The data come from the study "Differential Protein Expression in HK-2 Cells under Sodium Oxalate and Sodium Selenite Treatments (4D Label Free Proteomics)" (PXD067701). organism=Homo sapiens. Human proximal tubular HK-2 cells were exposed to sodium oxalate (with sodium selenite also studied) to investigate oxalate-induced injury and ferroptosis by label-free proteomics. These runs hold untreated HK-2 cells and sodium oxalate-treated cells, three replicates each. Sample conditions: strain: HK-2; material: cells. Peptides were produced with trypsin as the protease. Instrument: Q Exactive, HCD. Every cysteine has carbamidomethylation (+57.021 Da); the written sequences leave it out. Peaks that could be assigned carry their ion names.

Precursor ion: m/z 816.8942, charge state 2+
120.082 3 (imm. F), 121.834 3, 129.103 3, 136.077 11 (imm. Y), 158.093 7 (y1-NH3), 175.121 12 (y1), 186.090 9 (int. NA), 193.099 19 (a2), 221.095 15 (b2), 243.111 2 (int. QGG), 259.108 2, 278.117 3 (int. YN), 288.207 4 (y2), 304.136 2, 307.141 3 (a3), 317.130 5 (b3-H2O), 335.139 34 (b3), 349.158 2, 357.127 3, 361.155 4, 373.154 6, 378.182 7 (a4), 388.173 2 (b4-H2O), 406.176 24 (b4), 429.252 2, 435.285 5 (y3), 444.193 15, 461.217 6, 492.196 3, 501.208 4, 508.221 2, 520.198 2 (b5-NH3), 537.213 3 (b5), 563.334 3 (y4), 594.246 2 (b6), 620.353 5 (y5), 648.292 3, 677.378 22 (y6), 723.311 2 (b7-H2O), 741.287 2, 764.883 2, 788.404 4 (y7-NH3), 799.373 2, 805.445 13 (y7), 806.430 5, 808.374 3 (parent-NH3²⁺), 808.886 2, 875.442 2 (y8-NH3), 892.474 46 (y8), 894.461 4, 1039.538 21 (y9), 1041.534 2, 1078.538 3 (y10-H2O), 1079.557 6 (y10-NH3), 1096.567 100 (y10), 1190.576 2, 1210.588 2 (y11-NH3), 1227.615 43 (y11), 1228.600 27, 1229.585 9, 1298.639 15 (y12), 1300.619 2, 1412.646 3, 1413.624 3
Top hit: GYNAMGFSQGGQFLR, probability 99%
Modifications: none | Monoisotopic mass: 1631.7515 Da | Error: +13.7 ppm | Intensity explained: 79% | Backbone bonds with an ion: 13 of 14 | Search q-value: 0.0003 | Organism: Homo sapiens | Measured neutral mass: 1631.774 Da | Termini: one end was not made by the enzyme